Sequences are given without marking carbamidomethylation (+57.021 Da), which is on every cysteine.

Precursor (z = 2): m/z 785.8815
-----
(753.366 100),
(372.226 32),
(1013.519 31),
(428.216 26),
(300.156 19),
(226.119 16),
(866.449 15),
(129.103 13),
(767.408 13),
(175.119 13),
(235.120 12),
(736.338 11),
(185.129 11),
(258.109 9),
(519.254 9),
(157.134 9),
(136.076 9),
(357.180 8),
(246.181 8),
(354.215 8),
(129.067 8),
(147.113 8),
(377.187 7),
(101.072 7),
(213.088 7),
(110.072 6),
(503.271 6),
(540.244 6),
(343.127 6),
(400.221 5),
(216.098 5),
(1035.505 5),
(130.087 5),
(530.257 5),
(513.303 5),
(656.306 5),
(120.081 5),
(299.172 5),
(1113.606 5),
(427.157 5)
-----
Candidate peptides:
* GASDGGIFIPHSE(+14.02)NR	85%
Molecular formula: C67H103N21O23; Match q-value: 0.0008; Protein: Large ribosomal subunit protein uL18 (rpl-5, O59953); Protein positions: 168-182; Order not shown by the fragments: G1-A2, D4-I7, S12-N14
Matched peaks: y1 at 175.119 | y4 at 519.254 | y5 at 656.306 | y6 at 753.366 | y7 at 866.449 | y8 at 1013.519 | b2 at 129.067 | b3 at 216.098 | y6-NH3 at 736.338 | b6-H2O at 427.157 | b7-H2O at 540.244 | a2 at 101.072 | int PH at 235.120 | int E(+14.02)N at 258.109 | immonium H at 110.072 | immonium F at 120.081

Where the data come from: The sample was taken from Neurospora crassa. Sample conditions: strain: FGSC 2489; genotype: wild type; medium: Vogel's salts, pre-grown on 2% sucrose; treatment: cellobiose; dose: 0.5%; time: 2 minute. Proteins were digested with trypsin. Source instrument: Q Exactive.